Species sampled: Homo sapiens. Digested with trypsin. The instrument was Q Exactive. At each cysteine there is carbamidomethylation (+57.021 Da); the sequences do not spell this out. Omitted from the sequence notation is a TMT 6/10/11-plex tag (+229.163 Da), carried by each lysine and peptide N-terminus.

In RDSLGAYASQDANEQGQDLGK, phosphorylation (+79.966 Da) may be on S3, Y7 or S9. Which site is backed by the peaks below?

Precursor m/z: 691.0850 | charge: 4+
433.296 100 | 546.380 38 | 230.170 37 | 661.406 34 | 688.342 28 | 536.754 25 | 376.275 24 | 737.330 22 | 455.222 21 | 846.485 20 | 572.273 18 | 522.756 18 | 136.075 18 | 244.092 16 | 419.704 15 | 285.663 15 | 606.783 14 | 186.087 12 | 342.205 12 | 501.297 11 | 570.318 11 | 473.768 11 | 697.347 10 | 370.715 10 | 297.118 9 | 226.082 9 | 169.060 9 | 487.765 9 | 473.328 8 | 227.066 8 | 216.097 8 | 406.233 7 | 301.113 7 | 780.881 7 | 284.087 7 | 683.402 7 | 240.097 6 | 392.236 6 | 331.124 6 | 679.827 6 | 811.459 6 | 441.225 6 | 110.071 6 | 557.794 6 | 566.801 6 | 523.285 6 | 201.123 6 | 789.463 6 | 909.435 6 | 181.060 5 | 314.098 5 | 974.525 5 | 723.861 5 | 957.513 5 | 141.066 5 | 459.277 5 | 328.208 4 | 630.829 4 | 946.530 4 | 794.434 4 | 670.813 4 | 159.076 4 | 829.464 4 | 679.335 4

Site: S3. Peptide: RDS(ph)LGAYASQDANEQGQDLGK. Placement on S3 fits b5++ at 419.704, b6++ at 455.222 and b6 at 909.435; placement on Y7 does not. S3 accounts for b6++ at 455.222, b7++ at 536.754 and b8++ at 572.273, which S9 cannot do.

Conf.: 99%
Annotated peaks:
y1	376.28
y2	433.30
y3	546.38
y4	661.41
y5	789.46
y6	846.49
b2	501.30
b5++	419.70
b6	909.44
b6++	455.22
b7++	536.75
b8++	572.27
b11++	737.33
y6-NH3	829.46
y7-NH3	957.51
b3-H3PO4	570.32
b3-H3PO4++	285.66
b4-H3PO4	683.40
b4-H3PO4++	342.21
b5-H3PO4++	370.72
b6-H3PO4	811.46
b6-H3PO4++	406.23
b7-H3PO4	974.53
b7-H3PO4++	487.77
b8-H3PO4++	523.29
b9-H3PO4++	566.80
b9-H2O++	606.78
b10-H3PO4++	630.83
b10-H2O++	670.81
b11-H3PO4++	688.34
b12-H3PO4++	723.86
b13-H3PO4++	780.88
AS-H2O internal	141.07
AS internal	159.08
AN internal	186.09
SQ internal	216.10
QD internal	244.09
DAN internal	301.11
SQD internal	331.12
immonium Y	136.08
intact tag	230.17